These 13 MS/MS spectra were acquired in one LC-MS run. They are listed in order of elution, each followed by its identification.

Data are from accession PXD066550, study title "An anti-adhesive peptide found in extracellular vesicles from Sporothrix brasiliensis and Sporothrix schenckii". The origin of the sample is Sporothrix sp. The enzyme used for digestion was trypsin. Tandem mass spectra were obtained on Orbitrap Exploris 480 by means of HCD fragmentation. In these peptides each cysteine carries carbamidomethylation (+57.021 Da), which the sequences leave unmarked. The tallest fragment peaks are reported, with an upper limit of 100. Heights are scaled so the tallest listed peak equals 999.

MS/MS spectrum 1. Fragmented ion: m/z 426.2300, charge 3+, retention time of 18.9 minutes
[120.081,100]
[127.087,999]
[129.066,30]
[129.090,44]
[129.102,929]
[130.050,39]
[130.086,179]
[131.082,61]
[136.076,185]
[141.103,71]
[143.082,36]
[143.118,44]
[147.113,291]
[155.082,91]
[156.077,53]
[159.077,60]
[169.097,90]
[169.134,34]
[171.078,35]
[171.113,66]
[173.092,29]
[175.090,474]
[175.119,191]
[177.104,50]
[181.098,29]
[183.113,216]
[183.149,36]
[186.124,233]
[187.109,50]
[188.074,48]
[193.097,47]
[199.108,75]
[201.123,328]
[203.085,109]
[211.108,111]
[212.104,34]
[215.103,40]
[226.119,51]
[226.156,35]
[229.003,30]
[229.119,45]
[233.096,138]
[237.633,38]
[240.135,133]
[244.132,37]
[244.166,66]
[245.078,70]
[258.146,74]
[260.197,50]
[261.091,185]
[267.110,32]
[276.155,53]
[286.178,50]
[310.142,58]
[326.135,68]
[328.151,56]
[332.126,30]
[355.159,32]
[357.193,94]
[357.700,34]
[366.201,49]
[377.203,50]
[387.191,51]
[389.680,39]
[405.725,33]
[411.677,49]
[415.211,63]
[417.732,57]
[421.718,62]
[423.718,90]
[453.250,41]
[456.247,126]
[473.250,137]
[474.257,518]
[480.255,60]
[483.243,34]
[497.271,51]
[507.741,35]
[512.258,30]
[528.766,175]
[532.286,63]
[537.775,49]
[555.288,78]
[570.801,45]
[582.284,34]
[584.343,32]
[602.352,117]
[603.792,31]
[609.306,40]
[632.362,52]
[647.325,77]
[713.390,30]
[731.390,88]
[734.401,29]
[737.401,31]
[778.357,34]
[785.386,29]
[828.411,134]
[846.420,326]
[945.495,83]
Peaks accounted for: 147.113 [y(1) +K] | 260.197 [y(2) +I] | 632.362 [y(5) +DKE] | 417.732 [y(7)++ +TT] | 453.250 [y(8)++ +A] | 532.286 [y(10)++ +AS] | 129.102 [y(1)-H2O] | 130.086 [y(1)-NH3] | 355.159 [b(4)-NH3] | 186.124 [a(2)]
ID: NVASATTDKEIK, probability 90%
Mass error: +0.9 ppm; Bond coverage: 6 of 11; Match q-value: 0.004; Protein: Protein vip1 (vip1, A0ABP0D157); Stretches of unproven order: N1-V2, A3-S4, D8-E10

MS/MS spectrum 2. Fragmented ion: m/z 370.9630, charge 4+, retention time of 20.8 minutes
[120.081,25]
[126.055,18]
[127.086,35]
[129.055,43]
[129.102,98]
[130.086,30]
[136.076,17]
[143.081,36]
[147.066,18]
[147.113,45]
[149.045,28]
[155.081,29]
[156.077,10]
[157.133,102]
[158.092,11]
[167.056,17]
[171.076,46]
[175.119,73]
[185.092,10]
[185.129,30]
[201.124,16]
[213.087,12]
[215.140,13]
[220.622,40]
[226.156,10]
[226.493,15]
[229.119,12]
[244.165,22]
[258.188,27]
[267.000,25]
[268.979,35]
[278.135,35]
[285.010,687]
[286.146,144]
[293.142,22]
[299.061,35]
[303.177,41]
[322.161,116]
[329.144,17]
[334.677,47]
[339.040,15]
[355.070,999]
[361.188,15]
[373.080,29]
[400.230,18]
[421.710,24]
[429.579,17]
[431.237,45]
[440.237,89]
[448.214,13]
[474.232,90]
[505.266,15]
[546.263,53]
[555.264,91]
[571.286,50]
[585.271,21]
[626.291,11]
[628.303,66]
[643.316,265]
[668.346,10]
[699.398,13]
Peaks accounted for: 147.113 [y(1) +K] | 699.398 [y(6)] | 429.579 [y(11)+++] | 440.237 [b(8)++] | 129.102 [y(1)-H2O] | 130.086 [y(1)-NH3] | 431.237 [b(8)-H2O++]
ID: PPPPHQKPENVLK, probability 90%
Mass error: +2.1 ppm; Bond coverage: 4 of 12; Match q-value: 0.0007; Stretches of unproven order: P3-K7, E9-L12

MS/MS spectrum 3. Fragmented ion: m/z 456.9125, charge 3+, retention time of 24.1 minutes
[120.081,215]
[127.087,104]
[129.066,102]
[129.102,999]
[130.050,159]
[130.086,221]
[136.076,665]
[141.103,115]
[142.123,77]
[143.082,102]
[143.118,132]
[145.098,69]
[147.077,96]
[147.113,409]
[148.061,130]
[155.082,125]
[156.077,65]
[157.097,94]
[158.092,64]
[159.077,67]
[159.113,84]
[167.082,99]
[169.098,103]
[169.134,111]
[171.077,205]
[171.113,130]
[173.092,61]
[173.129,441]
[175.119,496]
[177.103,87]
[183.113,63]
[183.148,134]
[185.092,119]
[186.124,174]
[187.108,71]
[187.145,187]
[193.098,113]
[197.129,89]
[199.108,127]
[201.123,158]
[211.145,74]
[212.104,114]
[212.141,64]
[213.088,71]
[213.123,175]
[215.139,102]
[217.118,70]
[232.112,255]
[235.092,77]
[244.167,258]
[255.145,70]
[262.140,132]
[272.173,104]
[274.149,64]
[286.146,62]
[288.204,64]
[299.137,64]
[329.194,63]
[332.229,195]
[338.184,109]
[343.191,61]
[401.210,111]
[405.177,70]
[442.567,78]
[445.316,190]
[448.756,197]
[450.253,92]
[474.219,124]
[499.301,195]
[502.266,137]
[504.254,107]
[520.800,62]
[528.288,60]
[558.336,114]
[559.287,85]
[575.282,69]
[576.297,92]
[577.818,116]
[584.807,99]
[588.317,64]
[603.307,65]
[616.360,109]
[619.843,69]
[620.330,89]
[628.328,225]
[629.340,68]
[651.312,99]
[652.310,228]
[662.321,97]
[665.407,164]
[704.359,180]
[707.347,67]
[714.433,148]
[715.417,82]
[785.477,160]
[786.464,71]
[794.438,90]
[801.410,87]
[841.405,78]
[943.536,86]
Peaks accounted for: 147.113 [y(1) +K] | 332.229 [y(3) +GK] | 445.316 [y(4) +L] | 665.407 [y(6) +GY] | 794.438 [y(7) +E] | 405.177 [b(3) +M(+15.99)KE] | 504.254 [b(4) +V] | 575.282 [b(5) +A] | 129.102 [y(1)-H2O] | 130.086 [y(1)-NH3] | 212.141 [b(2)-CH4SO] | 603.307 [b(11)-NH3++] | 136.076 [Y immonium]
ID: M(+15.99)KEVAEGYLGKK, probability 99%
Mass error: +2.8 ppm; Bond coverage: 7 of 11; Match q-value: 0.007; Stretches of unproven order: M1-E3, G7-Y8, G10-K11

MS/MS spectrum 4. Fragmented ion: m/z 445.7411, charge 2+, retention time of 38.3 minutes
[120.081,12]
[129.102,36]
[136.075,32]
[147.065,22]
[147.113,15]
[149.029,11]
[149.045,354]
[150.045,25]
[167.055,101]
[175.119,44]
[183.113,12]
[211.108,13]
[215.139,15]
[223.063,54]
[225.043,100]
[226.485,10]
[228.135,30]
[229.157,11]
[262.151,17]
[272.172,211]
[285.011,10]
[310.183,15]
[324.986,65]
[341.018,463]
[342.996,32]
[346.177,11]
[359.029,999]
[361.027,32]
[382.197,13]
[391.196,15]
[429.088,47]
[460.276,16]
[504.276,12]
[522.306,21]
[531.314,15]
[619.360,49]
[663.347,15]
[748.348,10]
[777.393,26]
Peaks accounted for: 175.119 [y(1) +R] | 272.172 [y(2) +P] | 663.347 [y(5) +YID] | 777.393 [y(6) +N] | 228.135 [b(2) +IN] | 391.196 [b(3) +Y] | 504.276 [b(4) +I] | 211.108 [b(2)-NH3] | 136.075 [Y immonium]
ID: INYIDPR, probability 90%
Mass error: +2.1 ppm; Bond coverage: 6 of 6; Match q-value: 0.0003; Stretches of unproven order: none

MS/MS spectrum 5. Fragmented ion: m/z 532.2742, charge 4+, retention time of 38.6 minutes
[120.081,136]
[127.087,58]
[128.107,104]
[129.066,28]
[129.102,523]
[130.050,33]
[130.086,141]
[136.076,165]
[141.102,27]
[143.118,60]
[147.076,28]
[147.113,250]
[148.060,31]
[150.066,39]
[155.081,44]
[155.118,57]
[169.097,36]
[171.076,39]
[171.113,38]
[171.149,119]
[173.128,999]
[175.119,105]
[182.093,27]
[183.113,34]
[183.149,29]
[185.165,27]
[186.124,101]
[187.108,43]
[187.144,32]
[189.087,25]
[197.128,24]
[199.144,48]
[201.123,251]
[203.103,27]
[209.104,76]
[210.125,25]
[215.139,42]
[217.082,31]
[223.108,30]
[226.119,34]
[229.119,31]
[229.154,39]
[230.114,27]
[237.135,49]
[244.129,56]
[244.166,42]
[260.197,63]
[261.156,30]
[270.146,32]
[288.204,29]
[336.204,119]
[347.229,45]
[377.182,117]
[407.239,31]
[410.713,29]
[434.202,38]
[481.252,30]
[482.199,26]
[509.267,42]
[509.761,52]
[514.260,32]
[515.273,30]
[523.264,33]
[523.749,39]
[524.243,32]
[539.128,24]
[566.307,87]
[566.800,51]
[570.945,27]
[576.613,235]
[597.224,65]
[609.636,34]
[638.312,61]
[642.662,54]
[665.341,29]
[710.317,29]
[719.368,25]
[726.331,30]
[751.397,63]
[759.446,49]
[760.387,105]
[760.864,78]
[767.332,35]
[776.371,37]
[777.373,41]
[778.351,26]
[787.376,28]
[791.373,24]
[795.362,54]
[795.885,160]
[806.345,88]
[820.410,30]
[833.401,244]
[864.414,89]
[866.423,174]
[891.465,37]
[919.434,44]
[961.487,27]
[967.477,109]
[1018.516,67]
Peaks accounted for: 147.113 [y(1) +K] | 260.197 [y(2) +L] | 347.229 [y(3) +S] | 776.371 [y(7)] | 833.401 [y(8) +G] | 961.487 [y(9) +K] | 481.252 [y(9)++] | 1018.516 [y(10) +G] | 509.761 [y(10)++] | 566.307 [y(11)++ +L] | 795.885 [y(16)++] | 864.414 [y(17)++ +H] | 576.613 [y(17)+++] | 609.636 [y(18)+++ +V] | 642.662 [y(19)+++ +V] | 201.123 [b(2) +TV] | 129.102 [y(1)-H2O] | 130.086 [y(1)-NH3] | 787.376 [y(16)-NH3++] | 183.113 [b(2)-H2O] | 173.128 [a(2)] | 230.114 [AGT internal] | 336.204 [VVH internal] | 407.239 [VVHA internal]
ID: TVVVHAGTDDLGKGGNEESLK, probability 99%
Mass error: +1.2 ppm; Bond coverage: 12 of 20; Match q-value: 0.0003; Stretches of unproven order: T1-V2, A6-D10, G15-E18

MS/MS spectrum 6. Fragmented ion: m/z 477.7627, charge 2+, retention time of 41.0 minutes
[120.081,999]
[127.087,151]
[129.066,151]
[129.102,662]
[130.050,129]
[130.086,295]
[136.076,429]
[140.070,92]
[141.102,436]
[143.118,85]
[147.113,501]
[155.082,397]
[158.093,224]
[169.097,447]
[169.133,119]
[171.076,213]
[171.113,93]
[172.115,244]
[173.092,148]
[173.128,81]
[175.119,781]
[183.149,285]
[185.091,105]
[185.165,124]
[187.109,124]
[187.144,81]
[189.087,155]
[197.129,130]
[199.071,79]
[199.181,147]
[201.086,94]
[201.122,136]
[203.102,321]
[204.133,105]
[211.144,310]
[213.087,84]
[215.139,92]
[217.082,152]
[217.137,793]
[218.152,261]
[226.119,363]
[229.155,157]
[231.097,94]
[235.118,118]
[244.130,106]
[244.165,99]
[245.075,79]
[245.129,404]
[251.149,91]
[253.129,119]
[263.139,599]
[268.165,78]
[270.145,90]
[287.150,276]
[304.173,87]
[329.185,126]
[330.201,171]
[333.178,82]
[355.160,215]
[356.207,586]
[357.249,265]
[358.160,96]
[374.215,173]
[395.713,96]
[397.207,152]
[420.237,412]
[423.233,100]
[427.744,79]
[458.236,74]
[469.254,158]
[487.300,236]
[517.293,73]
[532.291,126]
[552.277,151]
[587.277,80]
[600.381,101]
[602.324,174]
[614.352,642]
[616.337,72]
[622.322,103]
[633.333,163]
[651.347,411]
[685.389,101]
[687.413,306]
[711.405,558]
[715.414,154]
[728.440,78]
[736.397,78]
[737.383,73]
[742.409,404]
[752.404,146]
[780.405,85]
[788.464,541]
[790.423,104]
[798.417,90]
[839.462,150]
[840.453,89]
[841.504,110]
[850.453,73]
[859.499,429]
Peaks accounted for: 175.119 [y(1) +R] | 423.233 [y(3) +TF] | 552.277 [y(4) +E] | 651.347 [y(5) +V] | 304.173 [b(2) +FR] | 532.291 [b(4) +VE] | 633.333 [b(5) +T] | 780.405 [b(6) +F] | 158.093 [y(1)-NH3] | 790.423 [y(6)-NH3] | 395.713 [y(6)-NH3++] | 287.150 [b(2)-NH3] | 752.404 [a(6)] | 469.254 [p-NH3++] | 120.081 [F immonium]
ID: FRVETFR, probability 90%
Mass error: +2.7 ppm; Bond coverage: 5 of 6; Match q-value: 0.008; Stretches of unproven order: F1-R2

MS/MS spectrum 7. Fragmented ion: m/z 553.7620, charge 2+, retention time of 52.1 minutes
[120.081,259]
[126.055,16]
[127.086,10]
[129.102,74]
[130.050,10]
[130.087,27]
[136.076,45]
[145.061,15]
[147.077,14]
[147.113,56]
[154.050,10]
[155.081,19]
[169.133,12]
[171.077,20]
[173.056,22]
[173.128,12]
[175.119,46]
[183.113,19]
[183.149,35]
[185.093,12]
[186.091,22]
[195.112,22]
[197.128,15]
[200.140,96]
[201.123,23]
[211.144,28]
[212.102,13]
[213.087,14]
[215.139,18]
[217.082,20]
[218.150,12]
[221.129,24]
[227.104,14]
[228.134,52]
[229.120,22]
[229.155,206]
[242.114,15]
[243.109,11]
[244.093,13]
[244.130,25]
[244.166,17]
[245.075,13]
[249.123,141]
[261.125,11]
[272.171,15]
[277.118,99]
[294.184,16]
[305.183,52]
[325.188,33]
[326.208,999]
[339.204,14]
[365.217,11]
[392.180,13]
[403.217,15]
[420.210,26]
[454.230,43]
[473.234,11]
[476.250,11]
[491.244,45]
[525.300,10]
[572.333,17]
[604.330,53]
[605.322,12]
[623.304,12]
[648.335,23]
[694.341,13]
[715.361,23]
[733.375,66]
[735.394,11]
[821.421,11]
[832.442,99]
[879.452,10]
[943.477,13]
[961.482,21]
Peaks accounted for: 175.119 [y(1) +R] | 476.250 [y(4) +AET] | 648.335 [y(6) +TA]
ID: (+42.01)-MDGLTAAETR, probability 90%
Mass error: +1.9 ppm; Bond coverage: 3 of 9; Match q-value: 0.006; Protein: Mitochondrial import inner membrane translocase subunit (TIM9, A0ABP0DEW6); Stretches of unproven order: M1-L4, T5-A6, A7-T9

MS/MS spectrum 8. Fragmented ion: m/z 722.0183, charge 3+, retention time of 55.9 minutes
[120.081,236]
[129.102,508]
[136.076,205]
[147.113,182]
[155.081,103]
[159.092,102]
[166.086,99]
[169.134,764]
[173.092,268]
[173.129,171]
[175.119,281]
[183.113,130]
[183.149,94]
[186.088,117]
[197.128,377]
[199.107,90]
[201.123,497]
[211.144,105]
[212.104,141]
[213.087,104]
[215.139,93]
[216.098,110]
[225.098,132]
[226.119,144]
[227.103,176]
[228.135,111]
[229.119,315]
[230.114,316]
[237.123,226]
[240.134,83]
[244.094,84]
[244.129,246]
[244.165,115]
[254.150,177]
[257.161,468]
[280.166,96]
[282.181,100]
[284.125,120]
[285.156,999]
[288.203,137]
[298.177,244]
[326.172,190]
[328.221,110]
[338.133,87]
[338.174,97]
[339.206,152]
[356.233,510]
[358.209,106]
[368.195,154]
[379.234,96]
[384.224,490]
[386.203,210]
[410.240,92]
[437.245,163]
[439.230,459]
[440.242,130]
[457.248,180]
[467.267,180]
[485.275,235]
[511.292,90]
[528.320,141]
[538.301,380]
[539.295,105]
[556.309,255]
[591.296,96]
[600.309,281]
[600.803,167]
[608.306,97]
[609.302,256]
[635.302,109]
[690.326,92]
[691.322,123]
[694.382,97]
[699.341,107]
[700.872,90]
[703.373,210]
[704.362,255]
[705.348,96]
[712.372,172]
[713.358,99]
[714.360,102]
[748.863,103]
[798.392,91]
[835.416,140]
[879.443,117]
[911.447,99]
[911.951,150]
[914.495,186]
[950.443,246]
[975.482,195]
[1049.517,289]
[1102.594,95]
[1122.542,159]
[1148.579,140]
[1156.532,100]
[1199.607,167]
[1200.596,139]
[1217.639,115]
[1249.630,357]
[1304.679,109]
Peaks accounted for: 175.119 [y(1) +R] | 975.482 [y(9)] | 1122.542 [y(10) +F] | 635.302 [y(11)++ +M(+15.99)] | 699.341 [y(12)++ +Q] | 748.863 [y(13)++ +V] | 798.392 [y(14)++ +V] | 911.447 [y(16)++ +PE] | 229.119 [b(2) +VE] | 528.320 [y(4)-NH3] | 690.326 [y(12)-H2O++] | 879.443 [y(16)-CH4SO++] | 201.123 [a(2)] | 120.081 [F immonium] | 911.951 [y(16)++ M+1]
ID: VENPEVVQM(+15.99)FGGNSDKLER, probability 90%
Mass error: +3.0 ppm; Bond coverage: 9 of 18; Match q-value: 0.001; Stretches of unproven order: V1-E2, P4-E5, G11-E18

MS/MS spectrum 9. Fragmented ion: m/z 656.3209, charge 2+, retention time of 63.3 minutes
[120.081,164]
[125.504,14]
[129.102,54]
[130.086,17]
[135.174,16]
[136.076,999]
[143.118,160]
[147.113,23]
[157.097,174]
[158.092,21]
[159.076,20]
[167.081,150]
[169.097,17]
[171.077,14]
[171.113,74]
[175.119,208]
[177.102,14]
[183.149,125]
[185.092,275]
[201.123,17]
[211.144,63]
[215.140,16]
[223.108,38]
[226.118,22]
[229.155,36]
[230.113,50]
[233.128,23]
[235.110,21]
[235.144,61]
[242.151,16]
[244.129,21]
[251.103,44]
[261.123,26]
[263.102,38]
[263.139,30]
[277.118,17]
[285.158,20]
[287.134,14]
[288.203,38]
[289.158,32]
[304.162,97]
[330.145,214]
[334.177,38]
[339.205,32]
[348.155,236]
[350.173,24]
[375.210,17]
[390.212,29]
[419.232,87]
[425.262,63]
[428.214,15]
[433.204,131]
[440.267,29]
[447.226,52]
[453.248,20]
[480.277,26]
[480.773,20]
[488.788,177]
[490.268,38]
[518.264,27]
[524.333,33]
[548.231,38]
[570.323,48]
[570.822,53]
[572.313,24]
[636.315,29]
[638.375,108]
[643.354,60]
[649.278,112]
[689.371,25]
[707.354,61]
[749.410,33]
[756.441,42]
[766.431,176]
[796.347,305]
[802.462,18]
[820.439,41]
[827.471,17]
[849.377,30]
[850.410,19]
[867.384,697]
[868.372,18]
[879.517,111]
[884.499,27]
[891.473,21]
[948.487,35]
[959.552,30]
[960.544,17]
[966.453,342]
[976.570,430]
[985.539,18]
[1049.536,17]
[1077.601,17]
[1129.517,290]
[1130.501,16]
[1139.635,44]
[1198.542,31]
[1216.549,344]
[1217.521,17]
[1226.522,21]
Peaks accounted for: 175.119 [y(1) +R] | 289.158 [y(3) +GG] | 390.212 [y(4) +T] | 636.315 [y(6) +M(+15.99)V] | 707.354 [y(7) +A] | 820.439 [y(8) +L] | 891.473 [y(9) +A] | 948.487 [y(10) +G] | 1049.536 [y(11) +T] | 263.102 [b(2) +FD] | 158.092 [y(1)-NH3] | 572.313 [y(6)-CH4SO] | 643.354 [y(7)-CH4SO] | 756.441 [y(8)-CH4SO] | 827.471 [y(9)-CH4SO] | 884.499 [y(10)-CH4SO] | 985.539 [y(11)-CH4SO] | 235.110 [a(2)] | 120.081 [F immonium]
ID: FDTGALAM(+15.99)VTGGR, probability 90%
Mass error: -1.2 ppm; Bond coverage: 9 of 12; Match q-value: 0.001; Stretches of unproven order: F1-D2, M8-V9

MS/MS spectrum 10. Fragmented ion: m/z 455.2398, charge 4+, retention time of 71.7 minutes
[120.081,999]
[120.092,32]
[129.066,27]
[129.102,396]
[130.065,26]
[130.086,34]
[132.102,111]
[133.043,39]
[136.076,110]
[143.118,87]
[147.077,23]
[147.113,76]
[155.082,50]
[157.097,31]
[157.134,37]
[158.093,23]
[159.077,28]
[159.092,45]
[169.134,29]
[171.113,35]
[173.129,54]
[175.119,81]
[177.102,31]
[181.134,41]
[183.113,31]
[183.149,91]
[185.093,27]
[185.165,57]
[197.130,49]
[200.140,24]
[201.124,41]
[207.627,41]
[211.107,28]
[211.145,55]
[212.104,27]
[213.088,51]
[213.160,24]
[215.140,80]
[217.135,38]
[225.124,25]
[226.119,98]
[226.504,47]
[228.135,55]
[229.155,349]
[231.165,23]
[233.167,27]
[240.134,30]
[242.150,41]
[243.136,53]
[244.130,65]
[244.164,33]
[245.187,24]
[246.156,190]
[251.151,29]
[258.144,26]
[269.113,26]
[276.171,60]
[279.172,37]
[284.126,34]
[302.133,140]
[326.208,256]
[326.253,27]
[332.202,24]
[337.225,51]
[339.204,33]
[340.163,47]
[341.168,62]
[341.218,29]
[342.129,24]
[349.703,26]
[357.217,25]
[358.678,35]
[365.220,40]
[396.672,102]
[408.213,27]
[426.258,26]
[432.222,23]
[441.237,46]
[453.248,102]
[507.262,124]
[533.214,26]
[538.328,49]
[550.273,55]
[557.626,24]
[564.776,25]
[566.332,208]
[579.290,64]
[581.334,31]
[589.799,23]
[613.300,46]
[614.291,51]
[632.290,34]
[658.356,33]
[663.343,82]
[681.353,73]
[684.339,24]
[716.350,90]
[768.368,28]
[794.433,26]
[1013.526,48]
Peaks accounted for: 175.119 [y(1) +R] | 246.156 [y(2) +A] | 432.222 [y(4) +AD] | 579.290 [y(5) +F] | 716.350 [y(6) +H] | 358.678 [y(6)++] | 408.213 [y(7)++ +V] | 1013.526 [y(9) +PT] | 507.262 [y(9)++] | 564.776 [y(10)++ +D] | 613.300 [y(11)++ +P] | 557.626 [y(15)+++] | 158.093 [y(1)-NH3] | 177.102 [a(2)] | 120.081 [F immonium]
ID: FGIFKPDPTVHFADAR, probability 99%
Mass error: +2.2 ppm; Bond coverage: 10 of 15; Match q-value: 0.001; Stretches of unproven order: G2-K5, P8-T9, A13-D14

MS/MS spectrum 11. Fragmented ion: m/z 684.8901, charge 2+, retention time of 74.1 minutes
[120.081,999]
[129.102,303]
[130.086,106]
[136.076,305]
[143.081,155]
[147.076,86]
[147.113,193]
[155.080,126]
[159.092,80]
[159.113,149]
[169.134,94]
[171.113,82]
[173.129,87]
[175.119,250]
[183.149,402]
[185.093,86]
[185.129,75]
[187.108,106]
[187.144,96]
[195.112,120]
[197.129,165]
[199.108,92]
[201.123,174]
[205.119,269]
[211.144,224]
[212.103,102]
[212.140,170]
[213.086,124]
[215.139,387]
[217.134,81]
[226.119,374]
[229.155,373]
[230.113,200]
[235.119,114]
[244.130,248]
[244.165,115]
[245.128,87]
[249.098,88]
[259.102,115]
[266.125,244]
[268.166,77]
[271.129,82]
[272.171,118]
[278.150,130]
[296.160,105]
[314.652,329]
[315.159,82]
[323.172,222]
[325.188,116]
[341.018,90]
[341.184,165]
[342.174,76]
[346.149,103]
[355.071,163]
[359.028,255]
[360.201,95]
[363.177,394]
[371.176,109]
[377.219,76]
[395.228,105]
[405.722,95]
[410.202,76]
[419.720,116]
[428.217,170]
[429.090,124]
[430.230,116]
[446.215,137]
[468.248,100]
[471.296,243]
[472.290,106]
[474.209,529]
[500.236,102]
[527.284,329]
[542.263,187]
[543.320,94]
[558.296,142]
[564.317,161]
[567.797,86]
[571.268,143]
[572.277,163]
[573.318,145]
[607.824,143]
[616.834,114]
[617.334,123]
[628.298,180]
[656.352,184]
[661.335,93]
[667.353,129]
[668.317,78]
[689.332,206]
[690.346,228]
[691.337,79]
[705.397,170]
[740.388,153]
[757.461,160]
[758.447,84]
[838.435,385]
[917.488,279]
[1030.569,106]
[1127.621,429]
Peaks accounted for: 175.119 [y(1) +R] | 272.171 [y(2) +P] | 472.290 [y(4) +SI] | 543.320 [y(5) +A] | 757.461 [y(7) +TI] | 917.488 [y(8) +C] | 1030.569 [y(9) +L] | 1127.621 [y(10) +P] | 564.317 [y(10)++] | 143.081 [b(2) +AA]
ID: AAVPLCTIASIPR, probability 90%
Mass error: +4.5 ppm; Bond coverage: 9 of 12; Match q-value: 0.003; Stretches of unproven order: T7-I8, S10-I11

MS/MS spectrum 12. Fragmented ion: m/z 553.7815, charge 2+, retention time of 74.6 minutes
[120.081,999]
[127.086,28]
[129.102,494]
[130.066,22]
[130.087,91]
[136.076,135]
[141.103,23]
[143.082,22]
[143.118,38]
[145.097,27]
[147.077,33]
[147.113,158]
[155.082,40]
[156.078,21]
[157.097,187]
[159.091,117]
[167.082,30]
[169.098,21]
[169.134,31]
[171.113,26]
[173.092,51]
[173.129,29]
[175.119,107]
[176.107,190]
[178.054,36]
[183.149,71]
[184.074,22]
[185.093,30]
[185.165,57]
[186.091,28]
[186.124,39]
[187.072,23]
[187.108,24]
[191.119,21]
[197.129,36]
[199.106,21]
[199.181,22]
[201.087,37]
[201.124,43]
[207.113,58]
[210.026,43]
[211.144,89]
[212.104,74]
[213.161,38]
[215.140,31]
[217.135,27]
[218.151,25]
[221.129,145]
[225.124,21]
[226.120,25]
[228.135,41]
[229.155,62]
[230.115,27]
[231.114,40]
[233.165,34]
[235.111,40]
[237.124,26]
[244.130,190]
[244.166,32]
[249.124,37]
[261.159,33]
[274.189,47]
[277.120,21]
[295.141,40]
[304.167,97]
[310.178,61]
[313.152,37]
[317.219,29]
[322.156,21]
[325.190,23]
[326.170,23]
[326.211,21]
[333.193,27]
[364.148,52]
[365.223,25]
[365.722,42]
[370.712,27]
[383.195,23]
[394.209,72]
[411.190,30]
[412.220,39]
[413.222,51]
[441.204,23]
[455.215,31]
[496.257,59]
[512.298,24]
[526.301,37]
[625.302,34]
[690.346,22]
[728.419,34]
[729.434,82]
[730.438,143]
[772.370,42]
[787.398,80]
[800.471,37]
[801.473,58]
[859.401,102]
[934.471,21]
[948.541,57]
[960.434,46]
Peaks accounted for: 147.113 [y(1) +K] | 333.193 [y(2) +W] | 690.346 [y(5) +LDE] | 787.398 [y(6) +P] | 394.209 [y(6)++] | 934.471 [y(7) +F] | 173.092 [b(2) +AT] | 960.434 [b(8)] | 129.102 [y(1)-H2O] | 130.087 [y(1)-NH3] | 155.082 [b(2)-H2O] | 145.097 [a(2)] | 326.170 [PLD internal] | 455.215 [PLDE internal] | 120.081 [F immonium] | 159.091 [W immonium]
ID: ATFPLDEWK, probability 95%
Mass error: +3.6 ppm; Bond coverage: 5 of 8; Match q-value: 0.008; Stretches of unproven order: A1-T2, L5-E7
Likely also present: FTSFEWYK, 2+, precursor 554.26. Ions: 249.124 [b(2)] | 310.178 [y(2)] | 496.257 [y(3)] | 625.302 [y(4)] | 772.370 [y(5)] | 859.401 [y(6)]

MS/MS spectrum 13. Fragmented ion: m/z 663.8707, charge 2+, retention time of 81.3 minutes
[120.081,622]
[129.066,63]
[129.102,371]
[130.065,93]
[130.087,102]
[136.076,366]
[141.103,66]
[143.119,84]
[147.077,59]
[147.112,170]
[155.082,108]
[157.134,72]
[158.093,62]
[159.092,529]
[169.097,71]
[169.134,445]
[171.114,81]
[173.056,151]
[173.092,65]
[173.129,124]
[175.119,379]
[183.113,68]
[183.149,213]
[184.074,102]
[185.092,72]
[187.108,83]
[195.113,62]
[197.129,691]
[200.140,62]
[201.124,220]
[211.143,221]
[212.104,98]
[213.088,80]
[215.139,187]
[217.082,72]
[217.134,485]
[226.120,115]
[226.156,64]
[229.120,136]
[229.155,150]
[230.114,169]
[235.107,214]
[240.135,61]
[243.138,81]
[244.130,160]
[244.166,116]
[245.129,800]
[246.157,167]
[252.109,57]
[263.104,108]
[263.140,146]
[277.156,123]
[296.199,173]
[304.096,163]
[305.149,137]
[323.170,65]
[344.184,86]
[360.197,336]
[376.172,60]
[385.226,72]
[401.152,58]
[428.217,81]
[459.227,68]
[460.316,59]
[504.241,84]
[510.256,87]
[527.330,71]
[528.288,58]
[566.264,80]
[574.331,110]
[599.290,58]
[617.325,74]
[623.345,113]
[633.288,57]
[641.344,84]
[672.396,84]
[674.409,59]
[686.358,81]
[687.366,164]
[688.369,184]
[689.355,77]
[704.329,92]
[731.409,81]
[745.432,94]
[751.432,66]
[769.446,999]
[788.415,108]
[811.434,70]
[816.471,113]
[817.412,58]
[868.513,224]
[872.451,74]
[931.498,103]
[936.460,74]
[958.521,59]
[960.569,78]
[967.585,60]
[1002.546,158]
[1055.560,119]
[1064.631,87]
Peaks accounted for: 147.112 [y(1) +K] | 460.316 [y(4) +SII] | 672.396 [y(6) +PD] | 769.446 [y(7) +P] | 385.226 [y(7)++] | 868.513 [y(8) +V] | 967.585 [y(9) +V] | 1064.631 [y(10) +P] | 263.104 [b(2) +DF] | 459.227 [b(4) +PV] | 129.102 [y(1)-H2O] | 130.087 [y(1)-NH3] | 751.432 [y(7)-H2O] | 936.460 [b(9)-H2O] | 235.107 [a(2)] | 120.081 [F immonium]
ID: DFPVVPPDSIIK, probability 99%
Mass error: +2.8 ppm; Bond coverage: 7 of 11; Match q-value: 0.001; Protein: Alpha-1,6-mannosyltransferase mnn11 (MNN11, A0ABP0BP71); Stretches of unproven order: D1-F2, P7-D8, S9-I11